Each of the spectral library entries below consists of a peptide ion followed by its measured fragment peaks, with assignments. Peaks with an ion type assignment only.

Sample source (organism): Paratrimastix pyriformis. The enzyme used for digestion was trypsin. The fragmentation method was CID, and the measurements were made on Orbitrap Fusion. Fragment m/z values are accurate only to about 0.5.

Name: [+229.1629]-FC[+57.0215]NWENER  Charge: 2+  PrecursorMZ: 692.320
304.17 44 y2
349.24 119 a1
377.23 174 b1
401.22 141 y3-17
418.16 389 y3
419.17 42 y3+i
509.31 66 a2
537.30 131 b2
547.15 133 y4
651.22 349 b3
683.66 914 p-18(2+)
733.26 124 y5
734.33 26 y5+i
837.42 381 b4
847.28 98 y6
949.45 62 b5-17
950.39 23 b5-17+i
966.41 999 b5
1007.42 420 y7
1008.43 47 y7+i
1063.50 24 b6-17
1080.56 217 b6
1209.61 534 b7
1210.55 85 b7+i
Estimated confidence: 99%

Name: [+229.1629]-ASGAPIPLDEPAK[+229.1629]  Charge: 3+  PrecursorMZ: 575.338
272.72 269 y3(2+)
363.82 42 b6(2+)
376.36 75 y1
377.36 10 y1+i
394.77 36 y5(2+)
412.37 106 b7(2+)
427.30 25 b3-18
447.29 73 y2
448.35 11 y2+i
468.92 60 b8(2+)
490.82 161 y7-18(2+)
499.88 940 y7(2+)
516.25 93 b4
544.30 626 y3
545.37 64 y3+i
590.90 178 b10(2+)
605.00 29 y9(2+)
673.38 60 y4
674.30 13 y4+i
675.05 25 b12(2+)
726.38 999 b6
727.54 129 b6+i
788.49 72 y5
901.53 11 y6
936.61 44 b8
998.64 35 y7
1051.66 21 b9
1180.72 117 b10
1181.77 33 b10+i
Estimated confidence: 99%

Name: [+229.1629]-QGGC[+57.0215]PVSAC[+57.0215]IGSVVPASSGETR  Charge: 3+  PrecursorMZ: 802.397
276.22 40 y2
402.73 50 y8(2+)
452.28 26 y9(2+)
462.11 32 y4
549.16 39 y5
574.17 110 y12(2+) or b9(2+)
630.45 181 y13(2+)
632.18 122 b4
633.20 44 b4+i
636.19 42 y6
658.90 287 b11(2+)
693.43 284 b12-18(2+)
707.25 27 y7
729.46 41 b5
742.87 999 b13-18(2+)
786.30 80 y8-18
828.35 140 b6
903.36 602 y9
904.37 440 y9+i
915.37 27 b7
986.44 67 b8
987.53 50 b8+i
1002.47 37 y10
1003.46 21 y10+i
1089.53 32 y11
Estimated confidence: 99%

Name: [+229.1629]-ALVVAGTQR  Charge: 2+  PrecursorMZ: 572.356
175.20 133 y1
301.24 272 b1
386.26 154 a2 or y3-18
414.45 468 b2
513.52 530 b3
532.20 139 y5
533.27 61 y5+i
563.26 999 p-18(2+)
612.37 279 b4
613.35 87 b4+i
631.35 306 y6
683.40 327 b5
730.41 296 y7
841.61 123 b7
843.45 323 y8
969.47 167 b8
Estimated confidence: 99%